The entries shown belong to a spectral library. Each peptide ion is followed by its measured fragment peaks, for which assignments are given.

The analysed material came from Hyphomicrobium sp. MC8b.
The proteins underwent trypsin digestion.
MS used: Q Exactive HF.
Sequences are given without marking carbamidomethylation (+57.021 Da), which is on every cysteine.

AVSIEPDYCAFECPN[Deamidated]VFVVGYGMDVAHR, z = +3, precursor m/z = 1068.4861
240.135 33 b3-H2O
243.134 4 int. IE
247.144 5 int. VF
258.146 23 b3
282.181 3
284.161 6
290.080 4 int. EC
310.176 3
312.149 12
324.120 2
325.224 8
330.167 12 int. SIE
343.233 5 a4
348.156 5 int. AFE
353.144 2
353.219 18 b4-H2O
369.175 6
371.229 5 b4
373.117 10 int. CPN[Deamidated]
376.149 10 int. PDY
379.144 6 int. CAF
383.212 12 y3
387.188 2
393.179 3
395.139 5 int. YCA
401.203 7
431.229 4
437.150 4 int. FEC
444.188 4
459.186 5
472.188 5 int. CPN[Deamidated]V
472.274 3 a5
482.283 36 y4
487.181 6
496.216 2
500.271 7 b5
503.234 3 y9 2+
504.211 4
508.188 11 int. CAFE
516.210 5
536.180 12 int. PDYC
556.204 5
558.289 5 int. PN[Deamidated]VFV
579.222 5
597.311 8 y5
607.217 11 int. PDYCA
627.238 4
647.205 6
649.228 2
702.380 10
715.410 2
718.241 3
726.288 7
728.358 7 y6
754.285 12 int. PDYCAF
785.373 33 y7
830.440 7
865.323 5
883.329 16
900.358 2
901.481 9
916.472 5
948.434 23 y8
988.439 6 y9-NH3
1005.458 100 y9
1014.554 4
1029.556 5
1043.359 14
1087.509 4 y10-NH3
1088.495 2
1104.526 71 y10
1128.596 5
1144.588 8
1203.596 35 y11
1243.645 5
1244.647 5
1255.445 10
1275.672 8
1321.109 4
1350.666 40 y12
1352.635 9
1353.082 4
1354.502 7
1406.712 4
1435.752 4
1449.731 16 y13
1489.738 4
1501.564 4
1564.762 5 y14
1565.748 5
1644.792 3 y15-NH3
1661.813 44 y15
1821.852 19 y16
1823.813 8
1933.856 3 y17-NH3
1950.898 13 y17
2097.944 8 y18
2098.976 8
2099.939 4
2170.002 3
Confidence: 99%

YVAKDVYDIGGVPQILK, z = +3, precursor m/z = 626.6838
130.065 11
130.087 24 y1-NH3
136.076 98 Imm-Y
147.113 29 y1
158.093 6
159.076 6
159.091 7
171.150 8
175.119 23
185.165 23
197.129 7 int. VP
198.123 7 int. PQ-CO
200.139 12 int. AK
201.123 93 int. DI-CO
213.160 10
215.140 10
226.118 100 int. PQ
229.118 25 int. DI
235.144 70 a2
260.197 12 y2
263.139 21 b2
310.177 46
315.164 8 int. AKD
339.203 70 int. PQI
373.187 10
373.282 27 y3
414.236 6 int. VAKD
452.288 12 int. PQIL
486.267 6
501.343 6 y4
526.247 7
552.316 10
577.296 26 b5
598.392 77 y5
639.334 21
676.367 12 b6
686.310 46
692.321 10
738.401 10
745.468 8
754.491 8 y7
811.505 47 y8
856.419 10
939.443 11
954.458 33 b8
1000.502 12
1028.501 12
Confidence: 99%